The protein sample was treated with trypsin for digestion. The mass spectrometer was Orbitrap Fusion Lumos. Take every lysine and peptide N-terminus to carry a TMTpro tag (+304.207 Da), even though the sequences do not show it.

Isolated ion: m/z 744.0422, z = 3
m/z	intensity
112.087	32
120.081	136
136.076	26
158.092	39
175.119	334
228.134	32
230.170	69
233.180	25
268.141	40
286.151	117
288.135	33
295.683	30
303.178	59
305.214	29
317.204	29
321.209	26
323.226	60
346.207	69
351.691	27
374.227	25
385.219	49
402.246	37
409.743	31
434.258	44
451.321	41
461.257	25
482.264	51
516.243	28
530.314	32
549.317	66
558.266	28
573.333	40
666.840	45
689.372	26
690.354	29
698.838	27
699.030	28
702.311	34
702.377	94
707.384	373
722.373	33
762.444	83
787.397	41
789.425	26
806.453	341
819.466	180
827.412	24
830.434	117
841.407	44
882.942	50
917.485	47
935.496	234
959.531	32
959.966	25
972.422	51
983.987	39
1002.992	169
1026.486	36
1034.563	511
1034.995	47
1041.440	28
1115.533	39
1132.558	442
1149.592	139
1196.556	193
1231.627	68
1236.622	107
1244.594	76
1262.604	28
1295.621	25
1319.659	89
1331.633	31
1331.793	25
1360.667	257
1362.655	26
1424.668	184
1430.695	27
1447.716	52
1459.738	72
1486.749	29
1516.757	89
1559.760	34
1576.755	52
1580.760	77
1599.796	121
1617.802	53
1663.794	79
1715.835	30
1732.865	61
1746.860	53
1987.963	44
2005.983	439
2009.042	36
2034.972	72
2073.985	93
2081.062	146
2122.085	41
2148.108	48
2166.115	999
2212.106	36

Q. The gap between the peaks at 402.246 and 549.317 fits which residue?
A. The gap comes to 147.071. The residue that fits is phenylalanine (F), residue mass 147.068.

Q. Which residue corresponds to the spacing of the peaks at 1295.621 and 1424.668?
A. The interval measures 129.047 and matches glutamate (E), residue mass 129.043.

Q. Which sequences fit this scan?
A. {"EREQM[Oxidation]SDVEVGTFVQR": "high, 99%"}

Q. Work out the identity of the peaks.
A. y1 at 175.119; y2 at 303.178; y3 at 402.246; y4 at 549.317; y6 at 707.384; y7 at 806.453; y8 at 935.496; y9 at 1034.563; y10 at 1149.592; y11 at 1236.622; b1 at 434.258; b2++ at 295.683; b7 at 1196.556; b8 at 1295.621; b9 at 1424.668; b11 at 1580.760; b12++ at 841.407; y1-NH3 at 158.092; y2-NH3 at 286.151; y3-NH3 at 385.219; y6-H2O at 689.372; y6-NH3 at 690.354; y7-NH3 at 789.425; y8-H2O at 917.485; y10-NH3 at 1132.558; y12-CH4SO at 1319.659; y13-CH4SO at 1447.716; y14-CH4SO at 1576.755; y15-CH4SO at 1732.865; b2-NH3 at 573.333; b3-NH3 at 702.377; b3-NH3++ at 351.691; b4-NH3 at 830.434; b8-CH4SO at 1231.627; b9-CH4SO at 1360.667; b10-CH4SO at 1459.738; b11-CH4SO at 1516.757; b12-CH4SO at 1617.802; b12-H2O at 1663.794; int(VQ) at 228.134; immonium R-NH3 at 112.087; immonium F at 120.081; whole tag at 305.214

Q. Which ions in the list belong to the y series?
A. y1, y2, y3, y4, y6, y7, y8, y9, y10 and y11.